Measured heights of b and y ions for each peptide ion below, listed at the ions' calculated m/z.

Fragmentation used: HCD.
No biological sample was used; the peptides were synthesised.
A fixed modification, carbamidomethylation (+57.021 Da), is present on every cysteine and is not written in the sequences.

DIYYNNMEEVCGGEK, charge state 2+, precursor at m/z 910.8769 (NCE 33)
147.113 25 y_1
229.118 100 b_2
333.177 17 y_3
390.198 47 y_4
392.182 38 b_3
550.229 76 y_5
649.297 30 y_6
778.340 19 y_7
907.383 30 y_8
1038.423 10 y_9
1152.466 12 y_10
1266.509 16 y_11
1431.556 49 b_11

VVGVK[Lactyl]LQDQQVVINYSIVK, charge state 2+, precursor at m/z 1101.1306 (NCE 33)
147.113 18 y_1
199.144 51 b_2
246.181 31 y_2
256.166 100 b_3
355.234 25 b_4
359.265 15 y_3
446.297 40 y_4
555.350 28 b_5
584.322 7 b_10²⁺
609.361 35 y_5
633.856 3 b_11²⁺
668.434 14 b_6
723.404 86 y_6
796.493 6 b_7
836.488 69 y_7
911.520 6 b_8
935.556 65 y_8
1034.625 39 y_9
1039.578 6 b_9
1162.683 26 y_10
1167.637 11 b_10
1266.705 7 b_11
1290.742 23 y_11
1365.774 3 b_12
1405.769 45 y_12
1533.827 40 y_13
1646.911 33 y_14
1847.027 12 y_15

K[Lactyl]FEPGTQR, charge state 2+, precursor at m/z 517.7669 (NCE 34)
175.119 8 y_1
279.653 2 y_5²⁺
303.178 2 y_2
316.158 1 b_5²⁺
348.192 18 b_2
404.225 1 y_3
461.247 5 y_4
477.234 21 b_3
558.299 100 y_5
631.309 1 b_5
687.342 41 y_6
834.410 26 y_7

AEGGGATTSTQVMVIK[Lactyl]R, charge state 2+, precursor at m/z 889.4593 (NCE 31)
175.119 100 y_1
201.087 17 b_2
258.108 3 b_3
375.235 35 y_2
488.319 12 y_3
544.236 11 b_7
587.388 3 y_4
645.284 4 b_8
718.428 35 y_5
732.398 45 y_13²⁺
760.909 1 y_14²⁺
789.419 2 y_15²⁺
817.496 12 y_6
945.555 8 y_7
1046.603 15 y_8
1133.635 20 y_9
1234.682 17 y_10
1335.730 14 y_11
1406.767 1 y_12
1463.789 3 y_13
1577.832 9 y_15

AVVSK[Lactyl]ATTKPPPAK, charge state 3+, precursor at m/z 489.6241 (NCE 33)
147.113 13 y_1
171.113 68 b_2
218.150 5 y_2
255.158 2 y_5²⁺
270.181 3 b_3
315.203 15 y_3
357.213 1 b_4
412.255 25 y_4
455.771 4 y_9²⁺
509.308 100 y_5
555.830 23 y_10²⁺
599.346 57 y_11²⁺
637.403 11 y_6
648.880 29 y_12²⁺
738.451 13 y_7
839.499 36 y_8
910.536 51 y_9
1110.652 5 y_10
1197.684 4 y_11

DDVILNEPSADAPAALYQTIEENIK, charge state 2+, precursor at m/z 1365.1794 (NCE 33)
147.113 17 y_1
231.061 27 b_2
330.130 100 b_3
374.240 15 y_3
443.214 44 b_4
503.282 15 y_4
632.325 15 y_5
799.383 22 b_7
1137.579 18 y_9
1489.790 22 y_13
1560.827 19 y_14
1930.976 20 y_18

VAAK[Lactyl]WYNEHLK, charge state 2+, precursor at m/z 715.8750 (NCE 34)
147.113 77 y_1
171.113 52 b_2
242.150 22 b_3
260.197 48 y_2
397.256 19 y_3
442.266 9 b_4
526.298 7 y_4
595.304 15 y_8²⁺
640.341 22 y_5
803.405 72 y_6
989.484 100 y_7
1189.600 34 y_8
1260.637 24 y_9

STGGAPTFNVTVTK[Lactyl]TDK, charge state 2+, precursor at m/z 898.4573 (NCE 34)
147.113 13 y_1
189.087 8 b_2
246.108 5 b_3
262.140 8 y_2
303.130 18 b_4
363.187 18 y_3
374.167 14 b_5
563.304 17 y_4
664.351 45 y_5
711.877 32 y_12²⁺
763.420 22 y_6
833.379 4 b_9
864.467 66 y_7
963.536 23 y_8
1077.579 38 y_9
1224.647 41 y_10
1325.695 19 y_11
1422.747 100 y_12
1607.828 5 y_15

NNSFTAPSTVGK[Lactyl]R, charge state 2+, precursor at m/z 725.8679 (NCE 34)
175.119 8 y_1
229.093 28 b_2
316.125 10 b_3
375.235 1 y_2
408.732 3 y_7²⁺
432.257 8 y_3
463.194 1 b_4
531.325 4 y_4
564.241 1 b_5
632.373 3 y_5
635.278 2 b_6
668.846 2 y_12²⁺
719.405 4 y_6
816.457 100 y_7
887.495 32 y_8
988.542 48 y_9
1135.611 23 y_10
1222.643 18 y_11

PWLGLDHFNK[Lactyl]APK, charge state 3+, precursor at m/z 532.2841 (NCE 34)
147.113 22 y_1
244.166 100 y_2
284.139 62 b_2
315.203 16 y_3
397.223 7 b_3
410.211 6 b_7²⁺
454.245 3 b_4
457.248 16 y_7²⁺
514.762 11 y_8²⁺
515.319 9 y_4
599.814 49 y_10²⁺
629.362 21 y_5
640.825 3 b_10²⁺
656.356 60 y_11²⁺
682.356 10 b_6
749.396 18 y_12²⁺
776.430 32 y_6
819.415 4 b_7
913.489 15 y_7
1028.516 17 y_8
1080.526 4 b_9
1141.600 3 y_9
1198.621 15 y_10